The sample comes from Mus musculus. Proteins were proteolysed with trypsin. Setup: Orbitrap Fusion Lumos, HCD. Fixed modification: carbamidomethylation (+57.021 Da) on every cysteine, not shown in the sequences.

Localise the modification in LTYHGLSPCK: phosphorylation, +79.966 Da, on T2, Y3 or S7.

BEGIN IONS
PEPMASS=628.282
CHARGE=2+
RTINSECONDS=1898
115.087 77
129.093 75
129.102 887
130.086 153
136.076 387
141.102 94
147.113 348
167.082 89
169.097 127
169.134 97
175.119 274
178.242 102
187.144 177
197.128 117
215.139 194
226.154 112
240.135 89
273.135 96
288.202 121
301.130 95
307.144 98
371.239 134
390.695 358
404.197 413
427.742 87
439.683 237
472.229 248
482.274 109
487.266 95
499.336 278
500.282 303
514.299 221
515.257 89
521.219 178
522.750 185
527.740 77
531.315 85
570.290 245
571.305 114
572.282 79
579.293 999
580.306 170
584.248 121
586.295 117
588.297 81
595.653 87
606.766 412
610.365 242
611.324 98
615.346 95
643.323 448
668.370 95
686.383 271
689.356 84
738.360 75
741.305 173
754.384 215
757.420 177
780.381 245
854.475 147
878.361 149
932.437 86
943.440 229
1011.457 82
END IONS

The modification is located at S7, i.e. LTYHGLS[+79.9663]PCK. The assignment to S7 agrees with y7++ at 439.683, y6 at 741.305 and y7 at 878.361, while the assignment to Y3 does not. Evidence: b2 at 215.139, y7++ at 439.683 and y8++ at 521.219. Fits S7. Does not fit T2.

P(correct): 0.99
Interpreted peaks:
- y1-H2O, 129.10
- y1-NH3, 130.09
- imm(Y), 136.08
- y1, 147.11
- a2, 187.14
- b2-H2O, 197.13
- b2, 215.14
- YH-CO internal, 273.14
- YH internal, 301.13
- y2, 307.14
- y7-H3PO4++, 390.70
- y3, 404.20
- y7++, 439.68
- y8-H3PO4++, 472.23
- a4, 487.27
- b4, 515.26
- y8++, 521.22
- y9-H3PO4++, 522.75
- b5, 572.28
- precursor-H3PO4++, 579.29
- y5-H3PO4, 586.30
- y6-H3PO4, 643.32
- y6, 741.31
- b7-H3PO4, 754.38
- y7-H3PO4, 780.38
- y7, 878.36
- y8-H3PO4, 943.44